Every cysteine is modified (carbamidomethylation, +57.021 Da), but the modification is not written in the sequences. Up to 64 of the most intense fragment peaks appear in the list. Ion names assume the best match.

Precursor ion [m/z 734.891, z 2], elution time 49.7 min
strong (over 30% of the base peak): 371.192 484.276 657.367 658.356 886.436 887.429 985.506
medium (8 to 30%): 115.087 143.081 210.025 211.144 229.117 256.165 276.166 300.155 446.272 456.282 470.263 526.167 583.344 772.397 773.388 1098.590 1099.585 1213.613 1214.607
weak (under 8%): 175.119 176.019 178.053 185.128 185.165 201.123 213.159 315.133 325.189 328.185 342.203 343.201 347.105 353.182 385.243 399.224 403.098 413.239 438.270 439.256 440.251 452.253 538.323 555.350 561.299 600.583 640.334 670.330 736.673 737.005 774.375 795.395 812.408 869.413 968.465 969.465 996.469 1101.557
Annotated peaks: b4 371.192, y6 657.367, y9 985.506, y8 886.436, b5 484.276, a5 456.282, b2 143.081, y11 13C 1214.607, y7 772.397, y11 1213.613, internal-LD 229.117, b3 256.165, internal-ALD 300.155, y10 13C 1099.585, y2 276.166, y4 446.272, y10 1098.590, b6 583.344, a2 115.087, internal-LDI 342.203, internal-ALDI 413.239, y1 175.119, internal-LD-CO 201.123, b8 812.408, internal-AL 185.128, internal-DIV 328.185, b4-H2O 353.182, internal-IV 213.159, y8-NH3 869.413, y6-NH3 640.334, a6 555.350, internal-IV-CO 185.165
Candidate: AALDIVNDPNGITR [very strong, 99%]
Modified residues: none
Molecular formula: C62H105N19O22
Monoisotopic mass: 1467.7682 Da
Share of listed intensity explained: 67%
Cleavages seen: 10 of 13
Species: Synechocystis sp.
Measured neutral mass: 1467.767 Da
Peptide ends: one end was not made by the enzyme

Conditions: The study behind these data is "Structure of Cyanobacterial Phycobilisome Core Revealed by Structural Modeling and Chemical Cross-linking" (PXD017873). The sample originates from Synechocystis sp. PCC 6803 substr. GT-S. The study aims to model the structure of the cyanobacterial phycobilisome core and its coupling to the photosystems. Isolated phycobilisome core preparations were cross-linked with an isotope-coded cross-linker, and the cross-links were identified by mass spectrometry. The cross-link restraints were combined with homology modeling. The sample: treatment: BS3 chemical cross-linking. Proteins were proteolysed with trypsin. Note that the instrument was Q Exactive HF.